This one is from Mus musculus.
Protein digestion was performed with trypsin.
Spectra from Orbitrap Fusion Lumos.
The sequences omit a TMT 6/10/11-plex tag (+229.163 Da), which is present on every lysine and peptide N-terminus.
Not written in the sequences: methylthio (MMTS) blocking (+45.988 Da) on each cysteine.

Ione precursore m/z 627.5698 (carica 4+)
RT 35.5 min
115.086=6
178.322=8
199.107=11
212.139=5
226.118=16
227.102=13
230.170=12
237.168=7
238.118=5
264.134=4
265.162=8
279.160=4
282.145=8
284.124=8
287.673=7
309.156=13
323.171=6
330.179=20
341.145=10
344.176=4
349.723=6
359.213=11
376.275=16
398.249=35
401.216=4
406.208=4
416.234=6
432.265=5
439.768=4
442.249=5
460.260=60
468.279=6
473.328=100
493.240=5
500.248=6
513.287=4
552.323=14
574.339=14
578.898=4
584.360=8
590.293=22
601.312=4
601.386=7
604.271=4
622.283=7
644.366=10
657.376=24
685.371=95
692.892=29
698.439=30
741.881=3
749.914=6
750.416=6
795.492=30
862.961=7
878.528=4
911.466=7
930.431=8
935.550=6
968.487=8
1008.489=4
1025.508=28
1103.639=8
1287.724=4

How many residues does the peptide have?
A total of 20 residues.

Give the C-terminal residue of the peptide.
That is lysine (K).

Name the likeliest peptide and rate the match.
ETPQPEGGPPSPAGT(ph)PPQPK
How sure: 99%

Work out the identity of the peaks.
199.107	internal TP
226.118	internal PQ
227.102	internal PE
230.170	tag ion
237.168	y2^2+
264.134	internal PPS-H2O
282.145	internal PPS
284.124	internal PEG
309.156	internal GGPP
323.171	internal PQP
341.145	internal PEGG
349.723	y4^2+
359.213	b1
376.275	y1
398.249	y5^2+
432.265	a2
439.768	y6-H3PO4^2+
442.249	b2-H2O
460.260	b2
468.279	y7-H3PO4^2+
473.328	y2
552.323	y9-H3PO4^2+
584.360	y3-NH3
601.312	y9^2+
601.386	y3
644.366	y11-H3PO4^2+
657.376	a4
685.371	b4
692.892	y12-H3PO4^2+
698.439	y4
741.881	y12^2+
749.914	y14-H3PO4^2+
750.416	y14-H3PO4^2+ iso1
795.492	y5
862.961	y16-H3PO4^2+
878.528	y6-H3PO4
911.466	b6
935.550	y7-H3PO4
968.487	b7
1008.489	b8-NH3
1025.508	b8
1103.639	y9-H3PO4
1287.724	y11-H3PO4

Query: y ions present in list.
y1, y2, y3, y4, y5, y9 and y12.

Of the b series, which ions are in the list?
b1, b2, b4, b6, b7 and b8.